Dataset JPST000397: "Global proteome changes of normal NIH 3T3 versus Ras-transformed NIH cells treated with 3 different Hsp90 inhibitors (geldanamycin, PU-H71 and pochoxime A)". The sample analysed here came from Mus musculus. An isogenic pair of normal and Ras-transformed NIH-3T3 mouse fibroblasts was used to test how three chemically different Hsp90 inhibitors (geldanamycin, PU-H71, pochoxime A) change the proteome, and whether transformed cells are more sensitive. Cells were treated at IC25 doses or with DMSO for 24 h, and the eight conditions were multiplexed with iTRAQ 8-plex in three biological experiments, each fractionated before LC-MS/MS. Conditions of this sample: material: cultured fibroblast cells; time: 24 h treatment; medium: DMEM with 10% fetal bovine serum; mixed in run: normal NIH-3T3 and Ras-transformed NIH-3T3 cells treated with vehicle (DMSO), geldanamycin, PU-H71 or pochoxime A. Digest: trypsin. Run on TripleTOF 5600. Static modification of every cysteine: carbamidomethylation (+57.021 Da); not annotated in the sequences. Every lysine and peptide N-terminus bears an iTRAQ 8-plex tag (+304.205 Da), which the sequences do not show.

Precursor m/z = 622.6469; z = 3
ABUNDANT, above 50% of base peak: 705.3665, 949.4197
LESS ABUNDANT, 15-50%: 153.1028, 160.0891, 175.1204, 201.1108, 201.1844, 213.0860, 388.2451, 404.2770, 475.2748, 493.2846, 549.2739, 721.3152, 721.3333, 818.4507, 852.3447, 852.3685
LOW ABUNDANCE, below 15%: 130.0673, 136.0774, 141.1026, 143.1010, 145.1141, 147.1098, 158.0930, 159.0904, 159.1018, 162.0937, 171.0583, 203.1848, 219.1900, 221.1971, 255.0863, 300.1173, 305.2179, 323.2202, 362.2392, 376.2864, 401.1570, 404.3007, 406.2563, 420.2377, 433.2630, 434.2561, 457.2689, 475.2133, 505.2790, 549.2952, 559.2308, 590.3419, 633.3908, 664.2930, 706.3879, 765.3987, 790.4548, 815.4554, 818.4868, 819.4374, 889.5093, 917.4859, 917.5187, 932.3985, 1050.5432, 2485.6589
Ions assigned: 175.1204 y1 +R | 549.2739 y4 +WTS | 664.2930 y5 +D | 721.3333 y6 +G | 852.3685 y7 +M | 949.4197 y8 +P | 475.2133 y8(2+) | 406.2563 b1 +T | 493.2846 b2 +S | 590.3419 b3 +P | 705.3665 b4 +D | 818.4507 b5 +L | 917.5187 b6 +V | 158.0930 y1-NH3 | 932.3985 y8-NH3 | 475.2748 b2-H2O | 790.4548 a5 | 213.0860 internal-PD | 300.1173 internal-SPD | 159.0904 immonium W
Call: TSPDLVPMGDWTSR (99%)
Modifications: only the fixed ones
Chemical formula: C74[13C]7H128N21[15N]O26S
Precursor error: -5.7 ppm
Share of listed intensity explained: 53%
Backbone bonds with an ion: 11 of 13
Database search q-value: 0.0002
From protein: AP-2 complex subunit alpha-2 (Ap2a2, P17427)
Species: Mus musculus
Residues whose order the peaks leave open: W11-S13